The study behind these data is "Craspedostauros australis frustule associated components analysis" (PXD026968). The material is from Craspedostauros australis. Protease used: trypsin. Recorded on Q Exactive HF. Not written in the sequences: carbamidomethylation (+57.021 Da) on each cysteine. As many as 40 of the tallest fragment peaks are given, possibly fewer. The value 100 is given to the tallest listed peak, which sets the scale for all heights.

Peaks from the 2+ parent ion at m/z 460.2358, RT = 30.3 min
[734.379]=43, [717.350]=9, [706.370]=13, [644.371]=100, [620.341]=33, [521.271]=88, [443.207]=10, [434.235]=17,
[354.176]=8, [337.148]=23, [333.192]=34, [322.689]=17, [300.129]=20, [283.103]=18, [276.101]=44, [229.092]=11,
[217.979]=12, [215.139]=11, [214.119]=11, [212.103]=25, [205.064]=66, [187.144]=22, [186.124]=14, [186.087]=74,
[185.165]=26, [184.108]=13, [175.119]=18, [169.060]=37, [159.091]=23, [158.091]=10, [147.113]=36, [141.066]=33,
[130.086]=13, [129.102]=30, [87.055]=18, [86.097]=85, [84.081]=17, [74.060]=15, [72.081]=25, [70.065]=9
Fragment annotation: {"V immonium": 72.081, "T immonium": 74.060, "K-NH3 immonium": 84.081, "N immonium": 87.055, "y(1)-H2O": 129.102, "y(1)-NH3": 130.086, "y(1)": 147.113, "a(2)": 158.091, "W immonium": 159.091, "b(2)-NH3": 169.060, "b(2)": 186.087, "NV-CO internal": 186.124, "NV internal": 214.119, "NN internal": 229.092, "b(3)-NH3": 283.103, "b(3)": 300.129, "y(2)": 333.192, "y(3)": 434.235, "y(4)": 521.271, "y(5)": 620.341, "y(6)-NH3": 717.350, "y(6)": 734.379}
Candidate peptides: {"ANNVSTWK": "almost certain, 99%"}
PTMs: none; Formula: C40H62N12O13; Theoretical neutral mass: 918.4559 Da; Matched intensity: 53%; Protein: Clathrin heavy chain (CAUS1442_LOCUS6085, A0A7R9WUV7); Order taken from the database: A1-N2